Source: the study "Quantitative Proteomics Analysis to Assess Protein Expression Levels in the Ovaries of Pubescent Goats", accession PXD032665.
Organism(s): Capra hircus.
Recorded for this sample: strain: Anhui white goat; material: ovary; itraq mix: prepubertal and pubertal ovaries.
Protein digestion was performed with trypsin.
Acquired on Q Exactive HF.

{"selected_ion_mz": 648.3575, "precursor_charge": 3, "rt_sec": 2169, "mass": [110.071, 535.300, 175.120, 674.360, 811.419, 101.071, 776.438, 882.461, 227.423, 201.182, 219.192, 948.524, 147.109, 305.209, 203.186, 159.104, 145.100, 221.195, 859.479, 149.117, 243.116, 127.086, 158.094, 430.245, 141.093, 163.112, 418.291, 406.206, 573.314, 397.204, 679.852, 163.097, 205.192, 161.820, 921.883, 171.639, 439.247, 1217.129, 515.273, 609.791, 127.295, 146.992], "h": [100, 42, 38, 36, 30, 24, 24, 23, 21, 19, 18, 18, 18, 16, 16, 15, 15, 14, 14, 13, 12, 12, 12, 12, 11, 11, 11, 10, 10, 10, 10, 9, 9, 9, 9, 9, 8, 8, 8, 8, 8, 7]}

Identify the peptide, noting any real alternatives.
[+304.2054]-TELQTALAHTQQAAR (confidence 99%)

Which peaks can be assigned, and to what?
101.071 = imm Q, 110.071 = imm H, 158.094 = y1-NH3, 175.120 = y1, 397.204 = y7-H2O²⁺, 406.206 = y7²⁺, 535.300 = b2, 573.314 = y5, 674.360 = y6, 776.438 = b4, 811.419 = y7, 859.479 = b5-H2O, 882.461 = y8, 948.524 = b6

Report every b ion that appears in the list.
b2, b4 and b6.

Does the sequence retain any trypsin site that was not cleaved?
No, none.